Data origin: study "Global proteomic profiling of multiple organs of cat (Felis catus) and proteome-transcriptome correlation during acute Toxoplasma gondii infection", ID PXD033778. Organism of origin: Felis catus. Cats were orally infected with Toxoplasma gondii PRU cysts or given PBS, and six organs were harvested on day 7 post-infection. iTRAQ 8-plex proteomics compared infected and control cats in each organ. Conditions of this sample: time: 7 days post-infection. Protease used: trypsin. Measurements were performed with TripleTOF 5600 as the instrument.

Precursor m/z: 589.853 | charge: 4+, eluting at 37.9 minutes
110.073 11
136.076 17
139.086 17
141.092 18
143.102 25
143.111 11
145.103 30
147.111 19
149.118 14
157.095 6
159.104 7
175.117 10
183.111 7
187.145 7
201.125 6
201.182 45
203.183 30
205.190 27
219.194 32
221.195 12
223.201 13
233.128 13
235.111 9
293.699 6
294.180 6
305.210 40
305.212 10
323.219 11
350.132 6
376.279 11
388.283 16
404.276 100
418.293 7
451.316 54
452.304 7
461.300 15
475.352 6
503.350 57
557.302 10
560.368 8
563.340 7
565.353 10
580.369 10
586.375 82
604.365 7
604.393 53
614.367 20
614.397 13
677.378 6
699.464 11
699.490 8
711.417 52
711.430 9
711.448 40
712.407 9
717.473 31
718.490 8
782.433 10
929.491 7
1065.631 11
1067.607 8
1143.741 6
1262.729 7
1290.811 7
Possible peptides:
1) [iTRAQ8plex]-VVTLFSDFK[iTRAQ8plex]PYK[iTRAQ8plex]: firm
Modified residues: an iTRAQ 8-plex tag on the N-terminus, an iTRAQ 8-plex tag on K9 and an iTRAQ 8-plex tag on K12
Formula: C92[13C]21H178N23[15N]3O27
Explained intensity: 42%
Backbone bonds with an ion: 8 of 11
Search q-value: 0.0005
Source protein: CD109 molecule (CD109, A0ABI7YNB8)
Location: 150-161
Stretches of unproven order: F5-D7, P10-Y11
What each peak is: y(1)+ = 451.316; y(3)+ = 711.430; y(4)+ = 1143.741; y(5)+ = 1290.811; b(1)+ = 404.276; b(2)+ = 503.350; b(3)+ = 604.393; b(4)+ = 717.473; b(3)-H2O+ = 586.375; b(4)-H2O+ = 699.464; a(1)+ = 376.279; a(2)+ = 475.352; internal-FSD = 350.132; internal-SDFK[iTRAQ8plex] = 782.433; imm Y = 136.076; whole tag = 305.210